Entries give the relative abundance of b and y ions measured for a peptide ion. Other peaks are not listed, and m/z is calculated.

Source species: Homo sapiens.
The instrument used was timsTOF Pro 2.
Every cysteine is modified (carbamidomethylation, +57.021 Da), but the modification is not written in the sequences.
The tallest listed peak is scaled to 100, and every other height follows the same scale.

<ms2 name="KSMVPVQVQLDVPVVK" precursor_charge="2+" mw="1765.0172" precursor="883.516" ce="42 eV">
<mz>1324.729 1320.789 869.491 770.423 543.296 541.371 446.243</mz>
<int>84 100 31 65 73 99 97</int>
<ion>"b12" "y12" "b8" "b7" "b5" "y5" "b4"</ion>
</ms2>

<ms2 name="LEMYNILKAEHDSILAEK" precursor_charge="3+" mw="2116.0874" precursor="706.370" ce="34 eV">
<mz>1353.737 1112.558 1041.521 1002.509 937.988 912.479 885.958 872.467 790.936 775.420 733.914 660.393 651.281 620.830 460.277 456.743 374.174 347.193 243.134</mz>
<int>34 50 31 43 83 44 44 72 72 47 47 37 44 83 43 100 57 11 26</int>
<ion>"y12" "y10" "y9" "y17²⁺" "y16²⁺" "y8" "b15²⁺" "y15²⁺" "y14²⁺" "y7" "y13²⁺" "y6" "b5" "y11²⁺" "y4" "y8²⁺" "b3" "y3" "b2"</ion>
</ms2>

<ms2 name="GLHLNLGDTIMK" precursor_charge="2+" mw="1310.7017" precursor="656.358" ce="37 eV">
<mz>1165.603 1141.603 1034.563 1004.544 921.479 891.460 820.431 777.417 664.333 648.383 607.312 535.299 492.285 421.256 391.237 308.172 278.153</mz>
<int>56 43 34 46 38 52 48 48 20 11 84 73 100 77 97 62 50</int>
<ion>"b11" "y10" "b10" "y9" "b9" "y8" "b8" "y7" "y6" "b6" "y5" "b5" "y4" "b4" "y3" "b3" "y2"</ion>
</ms2>